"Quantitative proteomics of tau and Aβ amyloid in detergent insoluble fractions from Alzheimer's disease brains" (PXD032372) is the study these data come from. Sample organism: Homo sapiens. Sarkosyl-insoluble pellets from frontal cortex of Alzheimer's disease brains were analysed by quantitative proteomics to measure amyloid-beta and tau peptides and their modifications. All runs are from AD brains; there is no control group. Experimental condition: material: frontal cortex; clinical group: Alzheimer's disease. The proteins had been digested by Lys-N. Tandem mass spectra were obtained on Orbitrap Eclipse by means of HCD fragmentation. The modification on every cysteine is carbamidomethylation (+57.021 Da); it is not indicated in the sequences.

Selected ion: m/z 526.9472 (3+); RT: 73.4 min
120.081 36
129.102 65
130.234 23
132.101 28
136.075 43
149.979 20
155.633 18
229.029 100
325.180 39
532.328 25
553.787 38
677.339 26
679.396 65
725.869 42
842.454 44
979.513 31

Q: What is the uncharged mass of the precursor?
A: Neutral mass = 3 × (m/z − 1.00728) = 1577.820 Da.

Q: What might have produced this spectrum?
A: KPTICHYFMRLL
Confidence: confident, 99%

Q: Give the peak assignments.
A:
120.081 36 imm(F)
129.102 65 unknown
130.234 23 unknown
132.101 28 y1
136.075 43 imm(Y)
149.979 20 unknown
155.633 18 unknown
229.029 100 unknown
325.180 39 unknown
532.328 25 y4
553.787 38 unknown
677.339 26 y10^2
679.396 65 y5
725.869 42 y11^2
842.454 44 y6
979.513 31 y7

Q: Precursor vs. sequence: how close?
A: Compared with the calculated m/z (526.9476), the error amounts to -0.8 ppm.

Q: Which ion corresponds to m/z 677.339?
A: At m/z 677.339 the ion is y10^2, which denotes the last 10 residues (TICHYFMRLL), charge 2+.

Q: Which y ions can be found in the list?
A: y1, y4, y5, y6, y7, y10 and y11.

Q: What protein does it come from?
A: NAD-dependent protein deacetylase sirtuin-2 (SIRT2, Q8IXJ6), residues 144 to 155.